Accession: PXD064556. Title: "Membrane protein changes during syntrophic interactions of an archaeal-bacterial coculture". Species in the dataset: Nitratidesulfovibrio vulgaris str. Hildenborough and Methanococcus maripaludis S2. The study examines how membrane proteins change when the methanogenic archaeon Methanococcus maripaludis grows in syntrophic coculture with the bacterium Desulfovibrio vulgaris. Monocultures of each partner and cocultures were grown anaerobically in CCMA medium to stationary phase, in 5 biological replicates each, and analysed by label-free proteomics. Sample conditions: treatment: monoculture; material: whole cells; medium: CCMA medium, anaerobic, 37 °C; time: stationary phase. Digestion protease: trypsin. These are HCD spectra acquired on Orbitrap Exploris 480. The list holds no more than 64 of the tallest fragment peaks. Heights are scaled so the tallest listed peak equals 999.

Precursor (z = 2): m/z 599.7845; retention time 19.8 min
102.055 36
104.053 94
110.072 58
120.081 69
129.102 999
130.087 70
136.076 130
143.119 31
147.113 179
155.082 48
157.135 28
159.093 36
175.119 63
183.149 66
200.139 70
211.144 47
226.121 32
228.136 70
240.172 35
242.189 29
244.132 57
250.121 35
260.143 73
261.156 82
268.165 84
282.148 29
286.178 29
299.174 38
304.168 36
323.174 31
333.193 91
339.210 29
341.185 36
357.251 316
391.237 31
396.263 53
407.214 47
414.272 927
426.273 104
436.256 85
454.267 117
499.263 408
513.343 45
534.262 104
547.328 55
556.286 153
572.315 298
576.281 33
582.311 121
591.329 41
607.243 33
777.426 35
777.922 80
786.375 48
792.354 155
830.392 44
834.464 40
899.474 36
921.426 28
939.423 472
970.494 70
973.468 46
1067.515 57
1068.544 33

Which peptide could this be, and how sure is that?
MKFSENEWK, probability 0.99

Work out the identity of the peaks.
129.102 y_1-H2O+
939.423 y_7+
147.113 y_1+
792.354 y_6+
534.262 y_8++
104.053 M immonium
333.193 y_2+
260.143 b_2+
130.087 y_1-NH3+
120.081 F immonium
1067.515 y_8+
407.214 b_3+
159.093 W immonium
102.055 E immonium
576.281 y_4+

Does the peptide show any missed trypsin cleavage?
The peptide has 1, after K2.